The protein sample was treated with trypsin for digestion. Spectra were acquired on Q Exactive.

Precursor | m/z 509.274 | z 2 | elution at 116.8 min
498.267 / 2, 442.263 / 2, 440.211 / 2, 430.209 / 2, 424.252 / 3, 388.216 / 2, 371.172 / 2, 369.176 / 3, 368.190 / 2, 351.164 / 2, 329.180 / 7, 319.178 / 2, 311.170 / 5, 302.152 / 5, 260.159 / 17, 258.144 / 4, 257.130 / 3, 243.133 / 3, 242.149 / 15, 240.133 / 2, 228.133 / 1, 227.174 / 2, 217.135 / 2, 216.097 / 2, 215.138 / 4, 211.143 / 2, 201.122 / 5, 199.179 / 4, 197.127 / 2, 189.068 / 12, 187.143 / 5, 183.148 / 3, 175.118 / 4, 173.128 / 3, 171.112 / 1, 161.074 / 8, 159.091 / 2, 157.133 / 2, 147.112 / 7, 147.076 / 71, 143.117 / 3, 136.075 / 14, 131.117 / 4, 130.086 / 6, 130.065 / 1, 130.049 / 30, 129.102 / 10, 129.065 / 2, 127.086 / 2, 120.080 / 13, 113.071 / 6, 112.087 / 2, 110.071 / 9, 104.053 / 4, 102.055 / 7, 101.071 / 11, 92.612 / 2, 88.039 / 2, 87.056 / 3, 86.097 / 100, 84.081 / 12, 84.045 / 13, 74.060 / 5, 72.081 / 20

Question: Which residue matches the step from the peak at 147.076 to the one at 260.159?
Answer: For a gap of 113.083, the match is leucine or isoleucine (L/I), with residue mass 113.084.

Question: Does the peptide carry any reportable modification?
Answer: None.

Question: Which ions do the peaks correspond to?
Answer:
84.05  imm Q-NH3
86.10  imm L/I
101.07  imm Q
104.05  imm M
129.07  y(1)-H2O
130.05  y(1)-NH3
143.12  IG-CO internal
147.08  y(1)
161.07  a(2)
171.11  IG internal
173.13  SI-CO internal
189.07  b(2)
201.12  SI internal
216.10  QS internal
240.13  SIG-H2O internal
242.15  y(2)-H2O
243.13  y(2)-NH3
258.14  SIG internal
260.16  y(2)
302.15  b(3)
311.17  LQS-H2O internal
329.18  LQS internal
388.22  y(4)
430.21  b(4)
442.26  LQSI internal

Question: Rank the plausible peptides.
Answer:
1. GMLQSIGALQ: almost certain, 99%

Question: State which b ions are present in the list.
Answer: b2, b3 and b4.

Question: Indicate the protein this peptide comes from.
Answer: Glutaredoxin (thioltransferase) (GLRX, A0A671U4I7), residues 97 to 106.

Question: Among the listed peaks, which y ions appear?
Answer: y1, y2 and y4.